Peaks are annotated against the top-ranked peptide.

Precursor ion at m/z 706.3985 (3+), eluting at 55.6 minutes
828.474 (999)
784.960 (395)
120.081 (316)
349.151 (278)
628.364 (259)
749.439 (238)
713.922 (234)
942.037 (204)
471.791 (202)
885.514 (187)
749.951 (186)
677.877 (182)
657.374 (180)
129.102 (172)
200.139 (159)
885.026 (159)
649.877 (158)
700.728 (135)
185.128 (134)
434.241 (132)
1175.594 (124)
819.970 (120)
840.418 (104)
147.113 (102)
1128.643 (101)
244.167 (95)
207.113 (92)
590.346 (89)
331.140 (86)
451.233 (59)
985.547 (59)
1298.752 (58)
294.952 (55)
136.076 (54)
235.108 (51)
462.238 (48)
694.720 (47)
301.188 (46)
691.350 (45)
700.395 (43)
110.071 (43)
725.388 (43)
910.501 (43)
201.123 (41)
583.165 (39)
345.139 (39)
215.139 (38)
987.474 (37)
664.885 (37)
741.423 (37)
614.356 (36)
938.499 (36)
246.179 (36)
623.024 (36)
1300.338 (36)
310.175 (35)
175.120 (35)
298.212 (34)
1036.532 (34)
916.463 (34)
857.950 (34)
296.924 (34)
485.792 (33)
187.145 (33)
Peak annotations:
y1 +K: 147.113
y2 +P: 244.167
y3 +G: 301.188
y9^2+: 471.791
y11 +AD: 1128.643
y12^2+ +V: 614.356
y13 +A: 1298.752
y13^2+: 649.877
y14^2+ +K: 713.922
y15^2+ +A: 749.439
y16^2+ +A: 784.960
y17^2+ +S: 828.474
y18^2+ +I: 885.026
y18^3+: 590.346
y19^2+ +N: 942.037
y19^3+: 628.364
y20^2+ +S: 985.547
y20^3+: 657.374
b2 +FS: 235.108
b3 +N: 349.151
b4 +I: 462.238
b7 +SAA: 691.350
b12: 1175.594
y1-H2O: 129.102
y7-NH3: 741.423
y17-NH3^2+: 819.970
b3-H2O: 331.140
a2: 207.113
a4: 434.241
p-H2O^3+: 700.395
p-NH3^3+: 700.728
AI internal: 185.128
AK internal: 200.139
IS internal: 201.123
imm(F): 120.081
Shortlist:
1) FSNISAAKAVADAIRTSLGPK, probability 99%
Molecular formula: C93H157N27O29; Calculated monoisotopic mass: 2116.1641 Da; Precursor error: +4.5 ppm; Share of listed intensity explained: 77%; Source protein: T-complex protein 1 subunit delta (CCT4, P50991); Location: 35-55; Species: Homo sapiens; Residues the ladder does not order: A11-D12, A13-L18

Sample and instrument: Sampled organism(s): Homo sapiens. Digestion of the proteins employed trypsin. Peptides were fragmented with HCD.